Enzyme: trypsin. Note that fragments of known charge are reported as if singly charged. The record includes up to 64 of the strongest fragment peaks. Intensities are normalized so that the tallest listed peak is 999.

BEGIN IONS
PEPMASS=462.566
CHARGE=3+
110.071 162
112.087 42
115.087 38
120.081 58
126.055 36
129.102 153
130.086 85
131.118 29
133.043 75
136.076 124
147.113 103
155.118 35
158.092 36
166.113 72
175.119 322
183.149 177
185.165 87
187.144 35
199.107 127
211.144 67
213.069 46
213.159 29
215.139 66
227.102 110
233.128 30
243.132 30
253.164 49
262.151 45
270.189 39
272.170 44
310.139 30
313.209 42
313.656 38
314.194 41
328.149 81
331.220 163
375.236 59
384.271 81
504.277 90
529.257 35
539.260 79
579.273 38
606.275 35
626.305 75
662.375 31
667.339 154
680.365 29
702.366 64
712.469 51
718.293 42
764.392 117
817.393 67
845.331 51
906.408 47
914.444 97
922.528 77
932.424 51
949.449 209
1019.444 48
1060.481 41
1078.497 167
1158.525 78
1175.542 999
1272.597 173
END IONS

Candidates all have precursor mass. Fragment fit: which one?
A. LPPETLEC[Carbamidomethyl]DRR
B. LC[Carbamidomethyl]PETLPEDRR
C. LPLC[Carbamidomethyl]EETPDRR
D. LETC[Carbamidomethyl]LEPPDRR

It is A, LPPETLEC[Carbamidomethyl]DRR. b and y ions that find a matching peak: 9 for A, 4 for B, 6 for C and 5 for D.

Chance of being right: 99%
Peak assignments: y9 = 1175.542, y1 = 175.119, y7 = 949.449, a2 = 183.149, y10 = 1272.597, y8 = 1078.497, y2 = 331.220, int(PE-CO) = 199.107, int(PE) = 227.102, int(PET) = 328.149, y9-NH3 = 1158.525, imm C(cam) = 133.043, y2++ = 166.113, b2 = 211.144, int(TL) = 215.139, y7-NH3 = 932.424, imm R-NH3 = 112.087, y2-H2O = 313.209, y5-NH3 = 718.293, y2-NH3 = 314.194, y8-H2O = 1060.481, y9-H2O++ = 579.273, y1-NH3 = 158.092, y4 = 606.275, int(TL-CO) = 187.144, int(PET-H2O) = 310.139, int(LE) = 243.132